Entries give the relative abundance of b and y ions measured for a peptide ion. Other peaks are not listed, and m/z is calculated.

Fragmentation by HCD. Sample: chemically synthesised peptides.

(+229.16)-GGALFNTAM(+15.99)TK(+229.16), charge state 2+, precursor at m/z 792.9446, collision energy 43
Peak: 287.192 / 150 (b1+); Peak: 344.213 / 360 (b2+); Peak: 376.276 / 780 (y1+); Peak: 415.250 / 1000 (b3+)
Peak: 477.323 / 250 (y2+); Peak: 528.334 / 750 (b4+); Peak: 675.403 / 350 (b5+); Peak: 789.446 / 320 (b6+)
Peak: 890.493 / 150 (b7+); Peak: 961.530 / 90 (b8+)

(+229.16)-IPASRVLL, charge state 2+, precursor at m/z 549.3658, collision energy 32
Peak: 132.102 / 20 (y1+); Peak: 245.186 / 70 (y2+); Peak: 343.254 / 950 (b1+); Peak: 344.254 / 140 (y3+)
Peak: 377.742 / 210 (b5++); Peak: 378.242 / 100 (y7++); Peak: 427.276 / 70 (b6++); Peak: 483.819 / 190 (b7++)
Peak: 511.344 / 50 (b3+); Peak: 587.388 / 10 (y5+); Peak: 598.376 / 20 (b4+); Peak: 658.425 / 10 (y6+)
Peak: 755.477 / 1000 (y7+)

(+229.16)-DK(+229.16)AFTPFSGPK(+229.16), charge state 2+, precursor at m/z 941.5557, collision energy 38
Peak: 345.197 / 870 (b1+); Peak: 376.276 / 1000 (y1+); Peak: 473.328 / 660 (y2+); Peak: 511.308 / 60 (b5++)
Peak: 530.350 / 450 (y3+); Peak: 617.382 / 490 (y4+); Peak: 702.455 / 400 (b2+); Peak: 764.450 / 170 (y5+)
Peak: 769.461 / 180 (y10++); Peak: 773.492 / 430 (b3+); Peak: 861.503 / 630 (y6+); Peak: 920.561 / 380 (b4+)
Peak: 962.551 / 130 (y7+); Peak: 1021.608 / 300 (b5+); Peak: 1109.619 / 70 (y8+); Peak: 1265.729 / 80 (b7+)
Peak: 1352.761 / 90 (b8+)

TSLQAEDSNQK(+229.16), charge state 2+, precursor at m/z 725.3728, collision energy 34
Peak: 189.087 / 210 (b2+); Peak: 302.171 / 90 (b3+); Peak: 376.276 / 450 (y1+); Peak: 430.230 / 190 (b4+)
Peak: 501.267 / 140 (b5+); Peak: 504.334 / 310 (y2+); Peak: 510.762 / 70 (y7++); Peak: 574.791 / 110 (y8++)
Peak: 618.377 / 300 (y3+); Peak: 630.309 / 40 (b6+); Peak: 631.333 / 70 (y9++); Peak: 705.409 / 600 (y4+)
Peak: 745.336 / 30 (b7+); Peak: 820.436 / 850 (y5+); Peak: 949.479 / 760 (y6+); Peak: 1020.516 / 1000 (y7+)
Peak: 1148.574 / 150 (y8+)

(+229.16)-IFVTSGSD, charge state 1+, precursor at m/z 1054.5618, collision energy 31
Peak: 221.077 / 10 (y2+); Peak: 278.098 / 20 (y3+); Peak: 343.254 / 640 (b1+); Peak: 365.130 / 20 (y4+)
Peak: 466.178 / 40 (y5+); Peak: 490.323 / 1000 (b2+); Peak: 589.391 / 790 (b3+); Peak: 690.439 / 470 (b4+)
Peak: 712.315 / 30 (y7+); Peak: 777.471 / 200 (b5+); Peak: 834.492 / 170 (b6+); Peak: 921.524 / 170 (b7+)

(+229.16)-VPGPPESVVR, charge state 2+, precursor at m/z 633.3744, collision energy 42
Peak: 175.119 / 420 (y1+); Peak: 274.187 / 60 (y2+); Peak: 329.239 / 810 (b1+); Peak: 343.695 / 50 (y6++)
Peak: 373.256 / 30 (y3+); Peak: 392.222 / 120 (y7++); Peak: 426.291 / 20 (b2+); Peak: 460.288 / 280 (y4+)
Peak: 469.259 / 20 (y9++); Peak: 483.313 / 270 (b3+); Peak: 580.366 / 20 (b4+); Peak: 589.330 / 20 (y5+)
Peak: 686.383 / 130 (y6+); Peak: 783.436 / 100 (y7+); Peak: 806.461 / 30 (b6+); Peak: 840.457 / 140 (y8+)
Peak: 893.493 / 50 (b7+); Peak: 937.510 / 1000 (y9+); Peak: 992.561 / 10 (b8+)

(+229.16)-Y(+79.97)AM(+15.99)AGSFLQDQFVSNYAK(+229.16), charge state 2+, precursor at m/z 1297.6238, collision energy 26
Peak: 376.276 / 980 (y1+); Peak: 447.313 / 500 (y2+); Peak: 473.200 / 300 (b1+); Peak: 544.237 / 260 (b2+)
Peak: 610.376 / 290 (y3+); Peak: 691.272 / 210 (b3+); Peak: 724.419 / 270 (y4+); Peak: 762.310 / 280 (b4+)
Peak: 811.451 / 950 (y5+); Peak: 819.331 / 120 (b5+); Peak: 906.363 / 120 (b6+); Peak: 910.520 / 220 (y6+)
Peak: 1053.431 / 120 (b7+); Peak: 1057.588 / 230 (y7+); Peak: 1166.516 / 250 (b8+); Peak: 1185.646 / 1000 (y8+)
Peak: 1294.574 / 170 (b9+); Peak: 1300.673 / 360 (y9+); Peak: 1409.601 / 740 (b10+); Peak: 1428.732 / 280 (y10+)
Peak: 1537.660 / 100 (b11+); Peak: 1541.816 / 240 (y11+); Peak: 1684.728 / 150 (b12+); Peak: 1688.885 / 130 (y12+)
Peak: 1783.796 / 240 (b13+); Peak: 1832.938 / 130 (y14+)

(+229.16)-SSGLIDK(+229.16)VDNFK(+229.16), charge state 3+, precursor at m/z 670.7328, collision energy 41
Peak: 317.202 / 330 (b1+); Peak: 376.276 / 560 (y1+); Peak: 404.234 / 200 (b2+); Peak: 461.256 / 320 (b3+)
Peak: 523.344 / 290 (y2+); Peak: 574.340 / 540 (b4+); Peak: 580.358 / 220 (b7++); Peak: 604.874 / 890 (y6++)
Peak: 629.892 / 130 (b8++); Peak: 637.387 / 990 (y3+); Peak: 662.387 / 130 (y7++); Peak: 687.406 / 1000 (b9++)
Peak: 718.929 / 100 (y8++); Peak: 744.427 / 230 (b10++); Peak: 752.414 / 410 (y4+); Peak: 775.471 / 40 (y9++)
Peak: 802.451 / 920 (b6+); Peak: 803.982 / 130 (y10++); Peak: 817.961 / 70 (b11++); Peak: 847.498 / 200 (y11++)
Peak: 851.482 / 240 (y5+)

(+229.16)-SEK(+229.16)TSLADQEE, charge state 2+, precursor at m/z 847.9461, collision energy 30
Peak: 148.060 / 20 (y1+); Peak: 277.103 / 10 (y2+); Peak: 317.202 / 20 (b1+); Peak: 405.162 / 20 (y3+)
Peak: 446.245 / 50 (b2+); Peak: 496.295 / 60 (b5++); Peak: 520.189 / 10 (y4+); Peak: 552.837 / 130 (b6++)
Peak: 588.355 / 160 (b7++); Peak: 645.869 / 1000 (b8++); Peak: 709.898 / 270 (b9++); Peak: 774.419 / 400 (b10++)
Peak: 791.342 / 10 (y7+); Peak: 803.503 / 10 (b3+); Peak: 904.550 / 20 (b4+); Peak: 991.582 / 20 (b5+)
Peak: 1104.667 / 20 (b6+); Peak: 1175.704 / 20 (b7+); Peak: 1249.647 / 10 (y9+); Peak: 1290.731 / 30 (b8+)

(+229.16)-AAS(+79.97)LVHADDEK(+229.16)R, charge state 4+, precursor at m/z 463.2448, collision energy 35
Peak: 175.119 / 290 (y1+); Peak: 266.692 / 320 (y2++); Peak: 301.207 / 80 (b1+); Peak: 331.213 / 350 (y3++)
Peak: 367.195 / 680 (y7+++); Peak: 372.244 / 100 (b2+); Peak: 388.727 / 270 (y4++); Peak: 400.217 / 30 (y8+++)
Peak: 446.240 / 150 (y5++); Peak: 481.759 / 1000 (y6++); Peak: 550.288 / 940 (y7++); Peak: 599.823 / 100 (y8++)

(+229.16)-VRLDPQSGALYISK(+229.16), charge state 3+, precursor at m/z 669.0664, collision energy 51
Peak: 243.174 / 390 (b2++); Peak: 299.716 / 40 (b3++); Peak: 329.239 / 210 (b1+); Peak: 357.229 / 1000 (b4++)
Peak: 376.276 / 210 (y1+); Peak: 405.755 / 30 (b5++); Peak: 463.308 / 450 (y2+); Peak: 469.785 / 80 (b6++)
Peak: 485.340 / 150 (b2+); Peak: 513.301 / 50 (b7++); Peak: 541.811 / 110 (b8++); Peak: 576.392 / 140 (y3+)
Peak: 577.330 / 20 (b9++); Peak: 598.424 / 60 (b3+); Peak: 713.451 / 420 (b4+); Peak: 739.455 / 50 (y4+)
Peak: 810.503 / 20 (b5+); Peak: 938.562 / 10 (b6+); Peak: 1082.616 / 30 (b8+); Peak: 1153.653 / 10 (b9+)